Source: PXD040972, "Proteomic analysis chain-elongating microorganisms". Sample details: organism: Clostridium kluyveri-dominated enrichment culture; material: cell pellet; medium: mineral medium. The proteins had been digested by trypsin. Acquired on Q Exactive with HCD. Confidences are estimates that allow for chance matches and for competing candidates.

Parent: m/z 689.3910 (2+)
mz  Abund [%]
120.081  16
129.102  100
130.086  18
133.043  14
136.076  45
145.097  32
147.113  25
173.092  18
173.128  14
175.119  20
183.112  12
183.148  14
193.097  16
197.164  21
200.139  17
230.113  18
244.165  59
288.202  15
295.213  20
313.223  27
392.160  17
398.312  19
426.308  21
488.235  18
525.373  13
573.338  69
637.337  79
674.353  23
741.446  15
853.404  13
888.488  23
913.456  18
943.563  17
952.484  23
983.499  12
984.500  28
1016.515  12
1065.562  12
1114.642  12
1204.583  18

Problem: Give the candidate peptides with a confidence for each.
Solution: KALIVTDPFM(ox)VK
Probability correct: 99%

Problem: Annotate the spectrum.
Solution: 120.081 [Imm-F], 129.102 [y1-18], 130.086 [y1-17], 147.113 [y1], 183.112 [b2-17], 200.139 [b2], 295.213 [b3-18], 313.223 [b3], 392.160 [int PFM(ox)], 398.312 [a4], 426.308 [b4], 525.373 [b5], 573.338 [y5-64], 637.337 [y5], 741.446 [b7], 853.404 [y7], 952.484 [y8], 1065.562 [y9], 1114.642 [y10-64]

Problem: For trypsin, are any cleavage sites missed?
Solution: Yes; the enzyme missed 1, after K1.

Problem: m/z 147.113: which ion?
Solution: Peak m/z 147.113 -> y1: the last residue (K), charge 1+.

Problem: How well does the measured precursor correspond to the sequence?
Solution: Using the theoretical m/z of 689.3942, one obtains an error of -4.6 ppm.